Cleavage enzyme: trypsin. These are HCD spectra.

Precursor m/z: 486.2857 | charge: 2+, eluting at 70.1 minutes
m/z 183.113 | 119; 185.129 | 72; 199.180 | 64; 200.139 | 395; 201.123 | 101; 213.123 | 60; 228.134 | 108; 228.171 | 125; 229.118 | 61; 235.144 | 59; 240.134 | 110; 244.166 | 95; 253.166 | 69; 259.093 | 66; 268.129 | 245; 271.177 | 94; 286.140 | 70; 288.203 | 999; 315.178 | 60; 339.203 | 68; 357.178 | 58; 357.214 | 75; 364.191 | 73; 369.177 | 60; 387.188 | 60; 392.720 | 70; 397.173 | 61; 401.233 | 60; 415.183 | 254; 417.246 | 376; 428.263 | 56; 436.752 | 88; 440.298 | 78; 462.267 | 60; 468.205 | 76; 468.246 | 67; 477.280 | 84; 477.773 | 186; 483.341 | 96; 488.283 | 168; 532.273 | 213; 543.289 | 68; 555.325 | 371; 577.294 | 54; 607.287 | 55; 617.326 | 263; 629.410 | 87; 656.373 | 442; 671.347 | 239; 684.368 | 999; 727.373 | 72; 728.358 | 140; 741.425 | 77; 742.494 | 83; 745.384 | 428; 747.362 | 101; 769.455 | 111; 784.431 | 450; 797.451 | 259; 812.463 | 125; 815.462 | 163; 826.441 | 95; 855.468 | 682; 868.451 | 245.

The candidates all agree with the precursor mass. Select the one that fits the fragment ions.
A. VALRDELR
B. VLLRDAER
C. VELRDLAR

A

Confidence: 0.99
Annotated peaks:
288.203	y2
417.246	y3
532.273	y4
401.233	y6 2+
436.752	y7 2+
440.298	b4
555.325	b5
684.368	b6
797.451	b7
271.177	y2-NH3
671.347	y5-NH3
784.431	y6-NH3
392.720	y6-NH3 2+
855.468	y7-NH3
656.373	a6
769.455	a7
477.280	parent-H2O 2+
477.773	parent-NH3 2+
185.129	internal AL